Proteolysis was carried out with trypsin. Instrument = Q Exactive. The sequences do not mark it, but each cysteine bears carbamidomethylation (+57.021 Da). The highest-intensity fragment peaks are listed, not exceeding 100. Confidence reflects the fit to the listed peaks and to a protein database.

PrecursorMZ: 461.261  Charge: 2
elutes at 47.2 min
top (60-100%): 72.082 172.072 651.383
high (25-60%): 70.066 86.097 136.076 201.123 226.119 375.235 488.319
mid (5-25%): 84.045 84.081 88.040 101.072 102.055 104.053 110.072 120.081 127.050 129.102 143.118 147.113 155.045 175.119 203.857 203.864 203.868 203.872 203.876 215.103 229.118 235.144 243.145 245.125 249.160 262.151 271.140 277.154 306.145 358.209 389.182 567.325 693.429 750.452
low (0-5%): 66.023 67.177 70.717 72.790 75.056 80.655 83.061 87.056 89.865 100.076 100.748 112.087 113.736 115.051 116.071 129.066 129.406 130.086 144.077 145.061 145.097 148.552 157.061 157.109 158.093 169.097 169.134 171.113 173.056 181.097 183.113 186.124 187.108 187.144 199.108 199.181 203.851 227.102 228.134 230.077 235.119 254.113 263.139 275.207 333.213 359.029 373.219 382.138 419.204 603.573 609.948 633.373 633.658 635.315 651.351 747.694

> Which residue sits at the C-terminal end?
Arginine, i.e. R.

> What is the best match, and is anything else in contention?
GNVYIISR
ID confidence: 99%
Lower-ranked matches: none

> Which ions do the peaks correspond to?
- 172.072: b2
- 651.383: y5
- 72.082: immonium V
- 86.097: immonium L/I
- 488.319: y4
- 201.123: internal IS
- 136.076: immonium Y
- 375.235: y3
- 155.045: b2-17
- 175.119: y1
- 271.140: b3
- 262.151: y2
- 750.452: y6
- 235.144: internal VY-28
- 243.145: a3
- 245.125: y2-17
- 277.154: internal YI
- 358.209: y3-17
- 249.160: internal YI-28
- 158.093: y1-17
- 263.139: internal VY
- 144.077: a2
- 112.087: immonium R-17
- 87.056: immonium N
- 254.113: b3-17
- 157.109: y1-18
- 633.373: y5-18
- 183.113: internal IS-18

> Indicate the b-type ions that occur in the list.
b2 and b3.

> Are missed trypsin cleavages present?
No, none.

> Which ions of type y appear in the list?
y1, y2, y3, y4, y5 and y6.

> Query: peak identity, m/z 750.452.
The ion observed at m/z 750.452 is y6. It represents the last 6 residues (VYIISR), charge 1+.